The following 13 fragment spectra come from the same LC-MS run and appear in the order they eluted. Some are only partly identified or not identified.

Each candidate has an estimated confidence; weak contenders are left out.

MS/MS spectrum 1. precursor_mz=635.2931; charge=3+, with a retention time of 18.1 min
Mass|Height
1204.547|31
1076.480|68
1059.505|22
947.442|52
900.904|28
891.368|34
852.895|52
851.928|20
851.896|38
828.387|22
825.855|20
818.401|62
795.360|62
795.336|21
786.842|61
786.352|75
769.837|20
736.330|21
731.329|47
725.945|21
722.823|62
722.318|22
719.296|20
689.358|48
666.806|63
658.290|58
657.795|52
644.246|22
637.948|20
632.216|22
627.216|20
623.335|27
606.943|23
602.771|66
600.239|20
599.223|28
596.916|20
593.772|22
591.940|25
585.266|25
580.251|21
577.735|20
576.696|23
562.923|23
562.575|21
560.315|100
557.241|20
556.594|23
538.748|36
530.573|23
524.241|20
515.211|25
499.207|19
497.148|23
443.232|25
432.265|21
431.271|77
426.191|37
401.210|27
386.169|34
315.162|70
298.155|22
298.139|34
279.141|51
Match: NSLQEQQEEEEE[Carbamidomethyl]ARK (0.45) / NSLQEQQEEEEEARK[Carbamidomethyl] (0.15)
Localization is not certain.
Interpreted peaks (top candidate):
560.315  y4
689.358  y5
818.401  y6
947.442  y7
1076.480  y8
538.748  y8++
1204.547  y9
602.771  y9++
666.806  y10++
731.329  y11++
795.360  y12++
530.573  y12+++
851.896  y13++
315.162  b3
443.232  b4
828.387  b7
593.772  y9-H2O++
657.795  y10-H2O++
658.290  y10-NH3++
722.318  y11-H2O++
722.823  y11-NH3++
786.352  y12-H2O++
786.842  y12-NH3++
298.139  b3-NH3
386.169  QEQ internal
515.211  EQQE internal

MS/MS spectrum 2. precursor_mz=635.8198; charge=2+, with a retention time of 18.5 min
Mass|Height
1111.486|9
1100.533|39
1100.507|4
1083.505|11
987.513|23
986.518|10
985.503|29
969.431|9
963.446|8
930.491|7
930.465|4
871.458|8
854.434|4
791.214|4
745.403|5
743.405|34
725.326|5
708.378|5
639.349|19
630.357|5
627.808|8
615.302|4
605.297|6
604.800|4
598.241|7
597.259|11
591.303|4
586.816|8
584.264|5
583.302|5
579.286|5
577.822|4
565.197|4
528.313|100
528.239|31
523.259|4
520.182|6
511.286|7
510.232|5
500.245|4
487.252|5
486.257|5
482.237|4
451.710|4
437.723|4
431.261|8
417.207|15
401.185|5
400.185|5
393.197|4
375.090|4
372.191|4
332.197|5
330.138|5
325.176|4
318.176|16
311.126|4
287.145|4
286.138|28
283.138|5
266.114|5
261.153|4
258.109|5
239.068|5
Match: [Carbamidomethyl]-IDNQSQPLGNK (0.70)
Interpreted peaks:
261.153  y2
318.176  y3
431.261  y4
528.313  y5
743.405  y7
871.458  y8
985.503  y9
1100.533  y10
286.138  b2
400.185  b3
528.239  b4
511.286  y5-NH3
639.349  y6-NH3
854.434  y8-NH3
1083.505  y10-NH3
510.232  b4-H2O
597.259  b5-H2O
598.241  b5-NH3
725.326  b6-H2O
372.191  a3
500.245  a4
330.138  NQS internal

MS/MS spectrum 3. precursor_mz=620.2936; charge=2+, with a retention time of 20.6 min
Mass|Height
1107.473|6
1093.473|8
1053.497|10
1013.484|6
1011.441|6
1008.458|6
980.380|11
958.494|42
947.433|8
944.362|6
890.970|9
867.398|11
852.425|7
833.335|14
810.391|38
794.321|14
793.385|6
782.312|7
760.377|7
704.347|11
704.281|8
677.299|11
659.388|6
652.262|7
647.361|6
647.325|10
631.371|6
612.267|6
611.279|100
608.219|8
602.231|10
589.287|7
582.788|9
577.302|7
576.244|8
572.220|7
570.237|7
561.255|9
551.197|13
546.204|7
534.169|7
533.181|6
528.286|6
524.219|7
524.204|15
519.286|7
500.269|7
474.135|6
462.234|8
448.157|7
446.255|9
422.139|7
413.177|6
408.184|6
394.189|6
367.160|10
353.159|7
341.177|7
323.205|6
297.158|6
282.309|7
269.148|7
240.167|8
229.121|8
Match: [Carbamidomethyl]-EDKYEEEIK (0.20) / E[Carbamidomethyl]DKYEEEIK (0.20) / ED[Carbamidomethyl]KYEEEIK (0.05)
Localization is not certain.
Interpreted peaks (top candidate):
647.325  y5
810.391  y6
1053.497  y8
980.380  b7
1093.473  b8
500.269  y4-H2O
704.281  b5-H2O
833.335  b6-H2O
611.279  p-H2O++
551.197  YEEE internal

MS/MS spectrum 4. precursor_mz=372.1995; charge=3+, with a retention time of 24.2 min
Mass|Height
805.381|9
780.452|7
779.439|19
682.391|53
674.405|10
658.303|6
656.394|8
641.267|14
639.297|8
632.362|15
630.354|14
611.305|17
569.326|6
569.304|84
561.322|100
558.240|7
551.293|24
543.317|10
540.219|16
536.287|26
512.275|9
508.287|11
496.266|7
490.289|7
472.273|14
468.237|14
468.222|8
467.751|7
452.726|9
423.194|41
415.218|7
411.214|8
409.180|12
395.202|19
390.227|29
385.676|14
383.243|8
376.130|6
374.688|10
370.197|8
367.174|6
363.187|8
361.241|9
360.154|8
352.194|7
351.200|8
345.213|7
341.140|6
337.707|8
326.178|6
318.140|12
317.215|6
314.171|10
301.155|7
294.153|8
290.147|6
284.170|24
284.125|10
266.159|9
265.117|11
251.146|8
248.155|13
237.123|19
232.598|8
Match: TYAPIGEVHK (0.99)
Interpreted peaks:
284.170  y2
383.243  y3
512.275  y4
569.304  y5
682.391  y6
779.439  y7
390.227  y7++
265.117  b2
266.159  y2-H2O
551.293  y5-H2O
318.140  b3-H2O
237.123  a2

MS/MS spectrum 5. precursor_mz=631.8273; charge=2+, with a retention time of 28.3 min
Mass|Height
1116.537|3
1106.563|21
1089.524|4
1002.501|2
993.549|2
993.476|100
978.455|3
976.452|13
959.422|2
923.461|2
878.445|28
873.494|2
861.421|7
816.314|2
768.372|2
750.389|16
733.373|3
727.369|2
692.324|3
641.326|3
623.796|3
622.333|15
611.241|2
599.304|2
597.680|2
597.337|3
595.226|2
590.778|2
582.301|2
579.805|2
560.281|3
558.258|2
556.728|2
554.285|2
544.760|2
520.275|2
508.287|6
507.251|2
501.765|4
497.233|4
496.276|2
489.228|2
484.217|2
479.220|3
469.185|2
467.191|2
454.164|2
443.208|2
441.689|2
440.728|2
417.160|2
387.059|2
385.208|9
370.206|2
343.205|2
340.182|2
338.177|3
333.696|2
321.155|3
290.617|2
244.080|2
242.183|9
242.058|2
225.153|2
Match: none found

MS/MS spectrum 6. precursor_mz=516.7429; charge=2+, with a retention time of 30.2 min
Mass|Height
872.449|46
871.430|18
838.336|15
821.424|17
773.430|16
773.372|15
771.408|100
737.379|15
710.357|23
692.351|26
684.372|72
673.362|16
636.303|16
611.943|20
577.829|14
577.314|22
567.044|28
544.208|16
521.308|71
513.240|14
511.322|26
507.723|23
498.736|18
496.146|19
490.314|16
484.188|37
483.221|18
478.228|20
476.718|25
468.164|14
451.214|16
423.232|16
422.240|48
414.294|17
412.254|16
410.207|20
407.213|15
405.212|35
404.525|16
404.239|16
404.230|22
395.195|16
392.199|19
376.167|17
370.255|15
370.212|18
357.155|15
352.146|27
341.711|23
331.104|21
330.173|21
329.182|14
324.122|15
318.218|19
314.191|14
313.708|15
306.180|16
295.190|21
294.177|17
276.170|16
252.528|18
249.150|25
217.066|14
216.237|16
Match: C[Carbamidomethyl]TSYVQFK (0.99)
Interpreted peaks:
294.177  y2
422.240  y3
521.308  y4
684.372  y5
771.408  y6
872.449  y7
276.170  y2-H2O
404.230  y3-H2O
405.212  y3-NH3
331.104  b3-H2O
478.228  SYVQ internal

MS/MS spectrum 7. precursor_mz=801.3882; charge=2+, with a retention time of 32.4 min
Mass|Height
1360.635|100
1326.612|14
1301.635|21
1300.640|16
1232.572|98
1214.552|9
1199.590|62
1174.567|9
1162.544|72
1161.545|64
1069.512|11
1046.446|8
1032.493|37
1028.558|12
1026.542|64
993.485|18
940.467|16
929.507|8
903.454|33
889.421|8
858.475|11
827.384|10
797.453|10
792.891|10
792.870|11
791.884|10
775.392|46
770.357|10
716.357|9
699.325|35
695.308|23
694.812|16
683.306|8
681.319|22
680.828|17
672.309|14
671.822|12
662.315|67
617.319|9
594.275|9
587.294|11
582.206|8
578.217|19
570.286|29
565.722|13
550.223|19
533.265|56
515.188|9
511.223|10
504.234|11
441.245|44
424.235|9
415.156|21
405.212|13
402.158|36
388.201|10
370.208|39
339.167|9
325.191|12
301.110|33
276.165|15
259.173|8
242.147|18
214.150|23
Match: [Carbamidomethyl]-LAQAEEQLEQETR (0.75)
Interpreted peaks:
276.165  y2
405.212  y3
533.265  y4
662.315  y5
775.392  y6
388.201  y6++
903.454  y7
1032.493  y8
1161.545  y9
1232.572  y10
1360.635  y11
680.828  y11++
242.147  b2
370.208  b3
441.245  b4
570.286  b5
699.325  b6
827.384  b7
940.467  b8
1069.512  b9
1326.612  b11
1214.552  y10-H2O
671.822  y11-H2O++
672.309  y11-NH3++
681.319  b6-H2O
792.870  p-NH3++
1162.544  y9 isotope

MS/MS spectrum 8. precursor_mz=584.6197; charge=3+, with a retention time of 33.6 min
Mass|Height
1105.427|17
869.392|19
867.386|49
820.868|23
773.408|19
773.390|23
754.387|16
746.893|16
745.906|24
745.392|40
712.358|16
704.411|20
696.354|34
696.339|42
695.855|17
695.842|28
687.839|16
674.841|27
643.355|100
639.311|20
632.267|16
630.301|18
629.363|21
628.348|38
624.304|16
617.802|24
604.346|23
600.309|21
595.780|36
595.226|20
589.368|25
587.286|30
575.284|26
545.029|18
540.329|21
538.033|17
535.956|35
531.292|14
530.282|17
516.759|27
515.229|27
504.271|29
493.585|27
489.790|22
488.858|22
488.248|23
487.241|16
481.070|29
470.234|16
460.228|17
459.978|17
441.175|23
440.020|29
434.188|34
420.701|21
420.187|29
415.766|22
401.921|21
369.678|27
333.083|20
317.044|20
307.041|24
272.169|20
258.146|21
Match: [Carbamidomethyl]-VC[Carbamidomethyl]HLGDQLEGVNTPR (0.20) / VC[Carbamidomethyl]H[Carbamidomethyl]LGDQLEGVNTPR (0.20)
Localization is not certain.
Interpreted peaks (top candidate):
272.169  y2
643.355  y6
624.304  b5
867.386  b7
434.188  b7++
470.234  y4-NH3
754.387  y7-H2O

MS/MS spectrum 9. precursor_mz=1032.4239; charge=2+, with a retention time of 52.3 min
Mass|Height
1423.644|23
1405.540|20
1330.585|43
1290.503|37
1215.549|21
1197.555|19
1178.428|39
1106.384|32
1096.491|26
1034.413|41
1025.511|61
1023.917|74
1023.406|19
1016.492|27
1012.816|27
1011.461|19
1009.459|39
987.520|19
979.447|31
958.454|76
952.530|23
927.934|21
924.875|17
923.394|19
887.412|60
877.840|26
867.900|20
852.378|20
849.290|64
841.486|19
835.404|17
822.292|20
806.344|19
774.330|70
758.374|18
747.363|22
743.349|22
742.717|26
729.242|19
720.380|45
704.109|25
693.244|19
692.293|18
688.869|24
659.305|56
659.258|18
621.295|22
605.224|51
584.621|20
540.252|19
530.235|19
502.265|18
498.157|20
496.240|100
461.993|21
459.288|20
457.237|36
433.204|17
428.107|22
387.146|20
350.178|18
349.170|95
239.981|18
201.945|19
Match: AEGEW[Dioxidation]EDQEALDYFSDK (0.90)
Interpreted peaks:
349.170  y3
496.240  y4
659.305  y5
774.330  y6
887.412  y7
958.454  y8
1215.549  y10
1330.585  y11
387.146  b4
605.224  b5
849.290  b7
1106.384  b9
1290.503  b11
1405.540  b12
1197.555  y10-H2O
923.394  y15-H2O++
1023.406  p-H2O++
1023.917  p-NH3++

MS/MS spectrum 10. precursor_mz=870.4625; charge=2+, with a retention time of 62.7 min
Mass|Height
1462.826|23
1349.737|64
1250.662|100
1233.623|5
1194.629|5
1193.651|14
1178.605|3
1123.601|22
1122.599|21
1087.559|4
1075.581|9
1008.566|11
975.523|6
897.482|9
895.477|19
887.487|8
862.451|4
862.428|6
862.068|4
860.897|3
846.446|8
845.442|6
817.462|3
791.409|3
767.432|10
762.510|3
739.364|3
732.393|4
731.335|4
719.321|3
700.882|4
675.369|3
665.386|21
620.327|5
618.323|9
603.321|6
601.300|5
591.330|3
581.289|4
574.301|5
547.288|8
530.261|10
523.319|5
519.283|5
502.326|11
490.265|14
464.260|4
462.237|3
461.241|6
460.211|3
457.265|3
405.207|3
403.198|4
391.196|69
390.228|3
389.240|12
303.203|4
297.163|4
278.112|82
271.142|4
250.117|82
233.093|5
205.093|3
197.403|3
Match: unassigned

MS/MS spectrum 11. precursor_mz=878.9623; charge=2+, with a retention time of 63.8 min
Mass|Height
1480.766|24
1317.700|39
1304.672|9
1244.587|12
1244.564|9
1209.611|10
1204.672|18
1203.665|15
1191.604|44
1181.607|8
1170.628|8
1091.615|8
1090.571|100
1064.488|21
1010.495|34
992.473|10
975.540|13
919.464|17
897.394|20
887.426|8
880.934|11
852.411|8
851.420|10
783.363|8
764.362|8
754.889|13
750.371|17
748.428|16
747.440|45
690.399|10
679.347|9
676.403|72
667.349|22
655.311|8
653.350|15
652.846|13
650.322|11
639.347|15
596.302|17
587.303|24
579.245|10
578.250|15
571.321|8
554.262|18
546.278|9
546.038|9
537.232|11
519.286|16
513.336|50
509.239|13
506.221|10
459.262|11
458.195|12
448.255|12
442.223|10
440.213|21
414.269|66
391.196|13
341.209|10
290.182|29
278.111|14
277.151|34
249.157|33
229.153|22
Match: LYYNLDDIAYVGKPL (0.99)
Interpreted peaks:
229.153  y2
414.269  y4
513.336  y5
676.403  y6
747.440  y7
975.540  y9
1090.571  y10
1203.665  y11
1317.700  y12
1480.766  y13
277.151  b2
440.213  b3
554.262  b4
667.349  b5
897.394  b7
1010.495  b8
1244.587  b10
537.232  b4-NH3
650.322  b5-NH3
764.362  b6-H2O
992.473  b8-H2O
1064.488  b9-NH3
249.157  a2
639.347  a5
278.111  YN internal
391.196  YNL internal
448.255  YVGK internal
506.221  YNLD internal
1204.672  y11 isotope

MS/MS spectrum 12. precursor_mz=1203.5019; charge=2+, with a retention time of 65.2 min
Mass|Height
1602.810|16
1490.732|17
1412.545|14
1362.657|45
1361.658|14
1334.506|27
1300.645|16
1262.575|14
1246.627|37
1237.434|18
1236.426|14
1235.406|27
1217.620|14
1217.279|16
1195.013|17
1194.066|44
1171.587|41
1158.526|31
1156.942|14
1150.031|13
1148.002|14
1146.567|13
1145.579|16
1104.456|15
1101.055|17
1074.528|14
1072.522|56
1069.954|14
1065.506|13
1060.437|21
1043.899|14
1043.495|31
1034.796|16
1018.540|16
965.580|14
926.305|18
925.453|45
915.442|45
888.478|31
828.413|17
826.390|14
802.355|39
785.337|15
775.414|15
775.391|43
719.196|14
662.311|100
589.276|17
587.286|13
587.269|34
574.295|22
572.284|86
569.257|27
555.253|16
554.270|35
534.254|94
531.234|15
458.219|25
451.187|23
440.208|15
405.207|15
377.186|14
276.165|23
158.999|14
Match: VWTANPQQFVEDEDDDTFSY (0.90)
Interpreted peaks:
1235.406  y10
1334.506  y11
572.284  b5
925.453  b8
1072.522  b9
1171.587  b10
1300.645  b11
554.270  b5-H2O
555.253  b5-NH3
1195.013  p-NH3++

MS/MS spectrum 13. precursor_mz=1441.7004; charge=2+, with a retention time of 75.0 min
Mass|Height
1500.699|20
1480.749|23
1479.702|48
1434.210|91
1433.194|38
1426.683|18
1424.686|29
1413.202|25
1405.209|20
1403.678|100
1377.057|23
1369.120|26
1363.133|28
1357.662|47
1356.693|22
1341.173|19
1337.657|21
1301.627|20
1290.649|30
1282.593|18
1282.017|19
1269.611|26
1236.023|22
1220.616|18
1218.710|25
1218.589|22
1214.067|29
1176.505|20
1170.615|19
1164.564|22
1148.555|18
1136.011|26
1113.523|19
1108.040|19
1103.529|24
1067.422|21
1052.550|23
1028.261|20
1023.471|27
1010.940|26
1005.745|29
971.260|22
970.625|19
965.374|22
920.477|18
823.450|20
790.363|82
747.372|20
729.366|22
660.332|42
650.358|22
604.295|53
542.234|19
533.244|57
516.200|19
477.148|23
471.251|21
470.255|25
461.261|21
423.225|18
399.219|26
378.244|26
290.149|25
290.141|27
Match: SDFTLLELNNAANPAFNLFWAGWDR (0.50)
Interpreted peaks:
290.149  y2
533.244  y4
604.295  y5
790.363  y6
1164.564  y9
1479.702  y12
1103.529  y19++
1218.589  b11
1403.678  b13
1433.194  p-NH3++

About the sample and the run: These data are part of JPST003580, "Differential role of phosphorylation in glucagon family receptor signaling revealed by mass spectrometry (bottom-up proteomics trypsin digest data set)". Species sampled: Homo sapiens. The sample: strain: FreeStyle 293-F; material: cells; treatment: glucagon (1-29); dose: 1 µM; time: 10 min. Proteolysis: trypsin.